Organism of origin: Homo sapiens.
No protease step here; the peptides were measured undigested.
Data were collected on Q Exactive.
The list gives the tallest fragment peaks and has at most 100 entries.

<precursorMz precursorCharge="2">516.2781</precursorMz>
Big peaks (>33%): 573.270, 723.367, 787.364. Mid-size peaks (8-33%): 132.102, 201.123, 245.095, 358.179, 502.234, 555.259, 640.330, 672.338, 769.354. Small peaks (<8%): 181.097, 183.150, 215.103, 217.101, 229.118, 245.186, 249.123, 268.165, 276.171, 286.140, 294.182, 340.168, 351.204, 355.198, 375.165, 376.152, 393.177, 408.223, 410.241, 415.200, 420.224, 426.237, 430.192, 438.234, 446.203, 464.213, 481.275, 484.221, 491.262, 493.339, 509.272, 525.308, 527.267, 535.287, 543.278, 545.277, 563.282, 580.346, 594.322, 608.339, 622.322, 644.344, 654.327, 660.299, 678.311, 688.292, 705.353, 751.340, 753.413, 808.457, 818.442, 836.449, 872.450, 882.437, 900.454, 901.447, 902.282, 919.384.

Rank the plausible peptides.
M(+15.99)PLGSAVDIL (prob. 0.99)

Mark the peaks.
132.102 = y_1 | 181.097 = b_2-64 | 201.123 = DI-28 internal | 215.103 = VD internal | 217.101 = a_2 | 229.118 = DI internal | 245.095 = b_2 | 245.186 = y_2 | 268.165 = PLG internal | 286.140 = AVD internal | 294.182 = b_3-64 | 340.168 = b_3-18 | 351.204 = b_4-64 | 355.198 = PLGS internal | 358.179 = b_3 | 415.200 = b_4 | 426.237 = PLGSA internal | 438.234 = b_5-64 | 484.221 = b_5-18 | 502.234 = b_5 | 509.272 = b_6-64 | 545.277 = a_6 | 555.259 = b_6-18 | 573.270 = b_6 | 608.339 = b_7-64 | 644.344 = a_7 | 654.327 = b_7-18 | 672.338 = b_7 | 723.367 = b_8-64 | 769.354 = b_8-18 | 787.364 = b_8 | 836.449 = b_9-64 | 872.450 = a_9 | 882.437 = b_9-18 | 900.454 = b_9

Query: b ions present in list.
b2, b3, b4, b5, b6, b7, b8 and b9.